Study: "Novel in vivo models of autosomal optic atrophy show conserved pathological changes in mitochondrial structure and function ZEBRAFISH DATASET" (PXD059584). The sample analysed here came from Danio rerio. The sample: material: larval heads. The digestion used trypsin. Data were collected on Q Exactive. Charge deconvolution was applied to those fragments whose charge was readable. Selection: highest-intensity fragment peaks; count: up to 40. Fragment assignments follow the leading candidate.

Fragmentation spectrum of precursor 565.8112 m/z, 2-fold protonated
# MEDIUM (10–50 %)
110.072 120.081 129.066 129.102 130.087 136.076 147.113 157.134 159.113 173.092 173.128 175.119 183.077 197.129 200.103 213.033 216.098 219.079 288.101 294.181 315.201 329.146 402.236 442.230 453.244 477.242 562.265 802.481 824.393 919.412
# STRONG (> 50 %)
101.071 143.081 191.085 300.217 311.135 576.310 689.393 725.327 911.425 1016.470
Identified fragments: 175.119: y(1) +R | 477.242: y(4) +SSQ | 576.310: y(5) +V | 689.393: y(6) +I | 802.481: y(7) +I | 329.146: b(3) +EAQ | 442.230: b(4) +I | 183.077: b(2)-H2O | 311.135: b(3)-H2O | 173.092: a(2) | 101.071: Q immonium
Candidates:
1) EAQIIVSSQR (very strong, 99%)
Modified residues: none | Monoisotopic mass: 1129.6091 Da | Precursor error: -1.1 ppm | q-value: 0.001 | Protein's organism: Danio rerio | Precursor neutral mass: 1129.608 Da